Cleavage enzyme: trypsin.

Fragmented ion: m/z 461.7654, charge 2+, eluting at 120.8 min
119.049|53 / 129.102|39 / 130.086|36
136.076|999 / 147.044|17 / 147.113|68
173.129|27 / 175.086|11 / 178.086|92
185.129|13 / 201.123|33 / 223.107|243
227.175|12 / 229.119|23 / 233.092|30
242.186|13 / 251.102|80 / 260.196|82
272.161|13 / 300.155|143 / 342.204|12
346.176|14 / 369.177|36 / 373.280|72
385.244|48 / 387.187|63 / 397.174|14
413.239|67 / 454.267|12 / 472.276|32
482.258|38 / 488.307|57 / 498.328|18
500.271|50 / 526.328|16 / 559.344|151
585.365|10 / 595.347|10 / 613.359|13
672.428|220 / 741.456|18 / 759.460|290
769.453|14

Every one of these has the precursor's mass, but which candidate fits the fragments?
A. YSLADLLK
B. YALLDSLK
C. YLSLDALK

A: YSLADLLK. b and y ions matched: 8 for A, 3 for B and 4 for C.

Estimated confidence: 99%
Explained peaks:
ion	m/z
y(1)+ +K	147.11
y(2)+ +L	260.20
y(3)+ +L	373.28
y(4)+ +D	488.31
y(5)+ +A	559.34
y(6)+ +L	672.43
y(7)+ +S	759.46
b(2)+ +YS	251.10
y(1)-H2O+	129.10
y(1)-NH3+	130.09
y(2)-H2O+	242.19
y(7)-H2O+	741.46
b(2)-H2O+	233.09
b(3)-H2O+	346.18
a(2)+	223.11
int(SL-CO)	173.13
int(LA)	185.13
int(SL)	201.12
int(LL)	227.18
int(DL)	229.12
int(SLA)	272.16
int(LAD)	300.16
int(DLL)	342.20
int(SLAD)	387.19
int(LADL)	413.24
imm(Y)	136.08